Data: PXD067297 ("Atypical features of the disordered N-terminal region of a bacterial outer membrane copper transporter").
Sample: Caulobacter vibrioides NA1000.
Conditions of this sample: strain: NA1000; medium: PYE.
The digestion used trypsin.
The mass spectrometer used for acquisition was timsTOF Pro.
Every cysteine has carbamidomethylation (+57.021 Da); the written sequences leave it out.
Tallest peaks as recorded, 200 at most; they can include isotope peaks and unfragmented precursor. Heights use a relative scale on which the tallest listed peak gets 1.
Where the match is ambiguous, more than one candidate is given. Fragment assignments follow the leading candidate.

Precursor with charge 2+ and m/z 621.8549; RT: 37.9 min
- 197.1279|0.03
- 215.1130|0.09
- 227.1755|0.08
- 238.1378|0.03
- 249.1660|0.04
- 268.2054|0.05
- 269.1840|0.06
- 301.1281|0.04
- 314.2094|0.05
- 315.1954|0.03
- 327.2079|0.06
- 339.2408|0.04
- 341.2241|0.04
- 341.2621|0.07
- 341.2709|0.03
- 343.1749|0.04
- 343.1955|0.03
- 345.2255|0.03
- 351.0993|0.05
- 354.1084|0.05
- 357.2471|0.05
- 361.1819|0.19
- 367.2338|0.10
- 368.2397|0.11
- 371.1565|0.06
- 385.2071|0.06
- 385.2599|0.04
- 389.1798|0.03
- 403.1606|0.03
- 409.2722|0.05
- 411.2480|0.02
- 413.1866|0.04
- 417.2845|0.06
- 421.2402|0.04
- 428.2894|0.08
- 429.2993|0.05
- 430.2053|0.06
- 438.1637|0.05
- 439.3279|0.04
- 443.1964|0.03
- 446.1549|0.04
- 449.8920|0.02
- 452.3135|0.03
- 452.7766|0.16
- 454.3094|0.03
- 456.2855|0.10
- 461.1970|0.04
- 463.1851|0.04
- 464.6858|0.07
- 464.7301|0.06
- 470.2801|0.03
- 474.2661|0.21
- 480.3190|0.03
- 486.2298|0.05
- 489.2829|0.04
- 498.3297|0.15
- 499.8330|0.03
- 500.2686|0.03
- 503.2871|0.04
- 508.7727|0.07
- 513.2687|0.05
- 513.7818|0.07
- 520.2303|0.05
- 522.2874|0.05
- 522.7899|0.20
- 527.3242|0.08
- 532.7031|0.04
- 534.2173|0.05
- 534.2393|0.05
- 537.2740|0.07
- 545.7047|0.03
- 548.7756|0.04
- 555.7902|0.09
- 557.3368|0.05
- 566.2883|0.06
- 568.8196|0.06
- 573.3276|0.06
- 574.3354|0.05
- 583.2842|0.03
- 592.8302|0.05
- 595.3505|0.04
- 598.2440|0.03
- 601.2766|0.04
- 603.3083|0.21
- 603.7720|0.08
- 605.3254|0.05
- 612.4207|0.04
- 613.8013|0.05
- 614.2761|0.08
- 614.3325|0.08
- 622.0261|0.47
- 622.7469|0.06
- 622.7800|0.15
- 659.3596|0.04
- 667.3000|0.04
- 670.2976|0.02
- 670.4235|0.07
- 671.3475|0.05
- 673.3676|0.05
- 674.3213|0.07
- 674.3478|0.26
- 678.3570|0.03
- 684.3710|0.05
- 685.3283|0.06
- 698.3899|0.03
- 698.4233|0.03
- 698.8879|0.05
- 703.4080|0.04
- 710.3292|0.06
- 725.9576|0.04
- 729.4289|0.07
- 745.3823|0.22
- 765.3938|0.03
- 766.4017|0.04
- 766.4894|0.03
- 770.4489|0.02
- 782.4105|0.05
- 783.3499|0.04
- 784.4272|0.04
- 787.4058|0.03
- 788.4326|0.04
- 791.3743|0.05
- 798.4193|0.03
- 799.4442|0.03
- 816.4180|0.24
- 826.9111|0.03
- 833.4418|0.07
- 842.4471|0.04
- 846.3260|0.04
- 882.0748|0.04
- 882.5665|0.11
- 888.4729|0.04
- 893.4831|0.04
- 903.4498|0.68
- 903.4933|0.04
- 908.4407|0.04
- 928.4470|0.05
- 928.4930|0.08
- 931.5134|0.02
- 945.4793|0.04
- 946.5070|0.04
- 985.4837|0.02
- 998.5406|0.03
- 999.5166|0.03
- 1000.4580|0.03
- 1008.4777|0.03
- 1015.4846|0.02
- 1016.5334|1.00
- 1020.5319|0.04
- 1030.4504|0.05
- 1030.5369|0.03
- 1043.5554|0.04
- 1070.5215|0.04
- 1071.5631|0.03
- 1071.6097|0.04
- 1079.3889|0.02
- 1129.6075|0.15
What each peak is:
1016.5334,y10
903.4498,y9
674.3478,y6
816.4180,y8
745.3823,y7
603.3083,y5
474.2661,y4
361.1819,y3
498.3297,b5
215.1130,y2-NH3
227.1755,b2
508.7727,y10^2
385.2071,internal-AAEI
314.2094,internal-ILS
343.1749,y3-H2O
999.5166,y10-NH3
343.1955,internal-LSAA
480.3190,b5-H2O
Candidate sequences:
1) LILSAAAEIEGR, probability 99%
Modifications: none
Error: -2.2 ppm
Share of listed intensity explained: 33%
From protein: MoxR-like ATPase (CCNA_00601, A0A0H3C7C5)
Residues: 295-306
Measured neutral mass: 1241.695 Da
Residues whose order the peaks leave open: E10-R12